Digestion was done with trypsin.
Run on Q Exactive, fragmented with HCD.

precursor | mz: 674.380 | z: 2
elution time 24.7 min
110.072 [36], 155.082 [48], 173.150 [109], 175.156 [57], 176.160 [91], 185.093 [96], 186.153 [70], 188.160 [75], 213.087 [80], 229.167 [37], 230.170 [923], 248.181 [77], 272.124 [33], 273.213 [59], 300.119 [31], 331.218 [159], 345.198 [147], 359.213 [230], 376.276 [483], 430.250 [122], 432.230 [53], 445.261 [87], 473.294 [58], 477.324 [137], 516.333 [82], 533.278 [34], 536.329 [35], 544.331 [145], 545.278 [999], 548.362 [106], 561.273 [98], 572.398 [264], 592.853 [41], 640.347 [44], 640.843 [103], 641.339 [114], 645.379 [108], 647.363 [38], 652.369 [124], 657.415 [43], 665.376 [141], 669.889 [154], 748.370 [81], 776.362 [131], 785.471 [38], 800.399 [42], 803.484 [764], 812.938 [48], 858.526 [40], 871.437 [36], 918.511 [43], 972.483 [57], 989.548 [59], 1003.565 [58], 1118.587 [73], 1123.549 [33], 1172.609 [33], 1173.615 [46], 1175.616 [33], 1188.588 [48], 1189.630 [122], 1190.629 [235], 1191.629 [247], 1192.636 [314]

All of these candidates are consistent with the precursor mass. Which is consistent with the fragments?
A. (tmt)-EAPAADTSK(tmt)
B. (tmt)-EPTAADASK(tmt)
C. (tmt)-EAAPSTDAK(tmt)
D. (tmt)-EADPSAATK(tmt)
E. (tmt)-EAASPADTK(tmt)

Option D: (tmt)-EADPSAATK(tmt).

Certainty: very high
Peak identities:
tag ion	230.17
internal DPS	300.12
a1	331.22
b1	359.21
y1	376.28
b2	430.25
y2	477.32
b3	545.28
y3	548.36
p-H2O++	665.38
y6-H2O	785.47
b6	800.40
y6	803.48
b7	871.44
y7	918.51
b8	972.48
y8	989.55